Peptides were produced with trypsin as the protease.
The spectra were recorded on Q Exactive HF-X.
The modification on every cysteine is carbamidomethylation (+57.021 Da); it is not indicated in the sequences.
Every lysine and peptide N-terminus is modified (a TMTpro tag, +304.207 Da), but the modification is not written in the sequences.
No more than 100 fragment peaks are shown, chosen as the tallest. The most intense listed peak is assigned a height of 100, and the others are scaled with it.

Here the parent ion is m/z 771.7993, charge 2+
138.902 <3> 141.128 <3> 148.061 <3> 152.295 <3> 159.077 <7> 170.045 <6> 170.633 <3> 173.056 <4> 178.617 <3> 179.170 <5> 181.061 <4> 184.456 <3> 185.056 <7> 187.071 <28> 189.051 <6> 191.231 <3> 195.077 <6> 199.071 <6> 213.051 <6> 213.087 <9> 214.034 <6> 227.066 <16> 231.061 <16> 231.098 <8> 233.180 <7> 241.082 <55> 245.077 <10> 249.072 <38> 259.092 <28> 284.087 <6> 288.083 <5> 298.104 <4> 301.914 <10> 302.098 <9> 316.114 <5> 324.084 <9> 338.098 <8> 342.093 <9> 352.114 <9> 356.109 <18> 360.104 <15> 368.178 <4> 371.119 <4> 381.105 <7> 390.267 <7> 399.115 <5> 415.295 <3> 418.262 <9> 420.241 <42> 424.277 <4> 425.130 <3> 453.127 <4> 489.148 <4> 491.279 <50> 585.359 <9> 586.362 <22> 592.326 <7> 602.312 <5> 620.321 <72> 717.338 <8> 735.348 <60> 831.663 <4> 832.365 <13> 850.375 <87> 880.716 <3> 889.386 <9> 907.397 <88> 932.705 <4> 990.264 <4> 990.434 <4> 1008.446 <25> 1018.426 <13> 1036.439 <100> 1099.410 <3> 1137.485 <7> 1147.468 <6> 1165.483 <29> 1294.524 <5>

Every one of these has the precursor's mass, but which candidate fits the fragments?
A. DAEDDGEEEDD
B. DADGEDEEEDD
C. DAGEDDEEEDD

Which one? A, DAEDDGEEEDD. Matched b and y ions stand at 10 for A, 7 for B and 7 for C.

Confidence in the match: confident
Assignments: [(249.072, "y2"), (420.241, "b1"), (491.279, "b2"), (620.321, "b3"), (735.348, "b4"), (850.375, "b5"), (907.397, "b6"), (1036.439, "b7"), (1165.483, "b8"), (1294.524, "b9"), (231.061, "y2-H2O"), (360.104, "y3-H2O"), (489.148, "y4-H2O"), (602.312, "b3-H2O"), (717.338, "b4-H2O"), (832.365, "b5-H2O"), (889.386, "b6-H2O"), (1018.426, "b7-H2O"), (1147.468, "b8-H2O"), (592.326, "a3"), (1008.446, "a7"), (1137.485, "a8"), (159.077, "internal-GE-CO"), (173.056, "internal-DG"), (187.071, "internal-GE"), (227.066, "internal-ED-H2O"), (231.098, "internal-EE-CO"), (241.082, "internal-EE-H2O"), (245.077, "internal-ED"), (259.092, "internal-EE"), (284.087, "internal-DGE-H2O"), (288.083, "internal-DDG"), (298.104, "internal-AED-H2O"), (302.098, "internal-DGE"), (316.114, "internal-AED")]